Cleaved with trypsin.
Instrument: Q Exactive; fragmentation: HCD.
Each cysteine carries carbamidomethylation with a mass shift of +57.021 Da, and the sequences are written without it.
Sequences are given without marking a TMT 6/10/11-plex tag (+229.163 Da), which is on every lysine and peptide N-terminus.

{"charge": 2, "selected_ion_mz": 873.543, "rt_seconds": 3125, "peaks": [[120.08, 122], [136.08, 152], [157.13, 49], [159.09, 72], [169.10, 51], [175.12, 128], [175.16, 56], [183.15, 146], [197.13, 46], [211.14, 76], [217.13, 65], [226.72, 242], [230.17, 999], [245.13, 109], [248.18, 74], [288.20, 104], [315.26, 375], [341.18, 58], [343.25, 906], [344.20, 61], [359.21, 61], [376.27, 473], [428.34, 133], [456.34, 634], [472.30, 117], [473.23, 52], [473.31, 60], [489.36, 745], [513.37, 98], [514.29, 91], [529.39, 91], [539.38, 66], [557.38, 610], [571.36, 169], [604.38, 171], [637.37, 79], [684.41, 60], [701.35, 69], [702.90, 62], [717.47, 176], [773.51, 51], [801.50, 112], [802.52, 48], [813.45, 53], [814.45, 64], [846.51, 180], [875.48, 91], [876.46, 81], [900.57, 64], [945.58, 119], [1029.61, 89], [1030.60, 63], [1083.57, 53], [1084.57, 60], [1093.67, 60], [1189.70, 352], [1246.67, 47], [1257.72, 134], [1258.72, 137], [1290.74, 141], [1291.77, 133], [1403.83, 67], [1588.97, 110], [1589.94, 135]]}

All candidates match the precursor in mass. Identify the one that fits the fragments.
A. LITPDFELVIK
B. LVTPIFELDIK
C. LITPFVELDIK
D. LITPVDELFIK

Candidate C. Matching b and y ions: 9 for A, 10 for B, 16 for C and 9 for D.

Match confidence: firm
Peak annotations:
376.27  y1+ +K
489.36  y2+ +I
604.38  y3+ +D
717.47  y4+ +L
846.51  y5+ +E
945.58  y6+ +V
1189.70  y8+ +PF
1290.74  y9+ +T
1403.83  y10+ +I
343.25  b1+ +L
456.34  b2+ +I
557.38  b3+ +T
801.50  b5+ +PF
900.57  b6+ +V
1029.61  b7+ +E
1257.72  b9+ +LD
315.26  a1+
428.34  a2+
529.39  a3+
773.51  a5+
217.13  PF-CO internal
245.13  PF internal
473.23  PFVE internal
701.35  PFVELD internal
120.08  imm. F
230.17  whole tag
802.52  b5+ isotope
1030.60  b7+ isotope
1258.72  b9+ isotope
Another precursor seems to contribute: ELVWDPIISSYGPDEGLPELR/3 at m/z 872.12, with y1+ 175.12, y2+ 288.20, b2+ 472.30, y4+ 514.29, b3+ 571.36, y6+ 684.41, y7+ 813.45